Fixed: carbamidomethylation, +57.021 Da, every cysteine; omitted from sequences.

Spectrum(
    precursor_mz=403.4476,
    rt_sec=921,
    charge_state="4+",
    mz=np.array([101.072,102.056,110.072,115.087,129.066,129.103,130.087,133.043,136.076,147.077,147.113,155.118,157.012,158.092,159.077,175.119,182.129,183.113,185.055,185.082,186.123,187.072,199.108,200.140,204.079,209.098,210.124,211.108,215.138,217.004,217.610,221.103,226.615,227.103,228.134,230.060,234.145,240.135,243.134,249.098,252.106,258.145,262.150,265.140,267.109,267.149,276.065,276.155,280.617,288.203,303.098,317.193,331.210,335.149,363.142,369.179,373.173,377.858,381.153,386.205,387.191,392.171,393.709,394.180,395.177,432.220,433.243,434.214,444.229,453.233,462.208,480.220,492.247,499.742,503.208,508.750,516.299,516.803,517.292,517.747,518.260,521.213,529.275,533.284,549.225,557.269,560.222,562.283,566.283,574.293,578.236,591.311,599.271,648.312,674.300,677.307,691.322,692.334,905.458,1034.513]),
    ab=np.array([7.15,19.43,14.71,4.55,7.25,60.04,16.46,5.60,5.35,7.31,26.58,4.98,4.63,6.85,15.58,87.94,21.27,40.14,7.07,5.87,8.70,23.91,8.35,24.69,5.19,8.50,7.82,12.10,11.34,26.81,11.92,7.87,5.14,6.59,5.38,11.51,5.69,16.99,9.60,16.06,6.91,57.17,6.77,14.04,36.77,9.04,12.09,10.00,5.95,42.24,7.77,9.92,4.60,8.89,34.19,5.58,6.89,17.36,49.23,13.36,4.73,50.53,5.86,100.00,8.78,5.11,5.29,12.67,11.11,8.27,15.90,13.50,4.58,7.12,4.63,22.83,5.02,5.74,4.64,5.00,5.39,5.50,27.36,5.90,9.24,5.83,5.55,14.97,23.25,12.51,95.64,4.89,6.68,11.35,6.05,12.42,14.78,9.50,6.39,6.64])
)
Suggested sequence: EHNVPEEKDEKEK, 99%
Mods: none; Formula: C67H107N19O27; Mass error: +1.8 ppm; Explained intensity: 34%; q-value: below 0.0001; Species: Homo sapiens
Ion assignments: 147.113: y1; 276.155: y2; 533.284: y4; 267.149: y4++; 648.312: y5; 905.458: y7; 453.233: y7++; 1034.513: y8; 517.747: y8++; 566.283: y9++; 377.858: y9+++; 267.109: b2; 381.153: b3; 480.220: b4; 129.103: y1-H2O; 130.087: y1-NH3; 258.145: y2-H2O; 444.229: y7-H2O++; 508.750: y8-H2O++; 557.269: y9-H2O++; 249.098: b2-H2O; 363.142: b3-H2O; 462.208: b4-H2O; 102.056: a1; 369.179: internal EEK-H2O; 373.173: internal EKD; 387.191: internal EEK; 599.271: internal PEEKD; 110.072: imm H
Probably co-isolated: QVGEGCR, 2+, precursor 403.18. Ions: 175.119: y1; 228.134: b2; 335.149: y2; 392.171: y3; 521.213: y4; 578.236: y5; 677.307: y6

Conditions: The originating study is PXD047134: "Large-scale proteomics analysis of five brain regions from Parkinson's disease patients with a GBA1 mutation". Derived from Homo sapiens. enzyme=trypsin. Fragmentation by HCD; spectra measured on Q Exactive HF.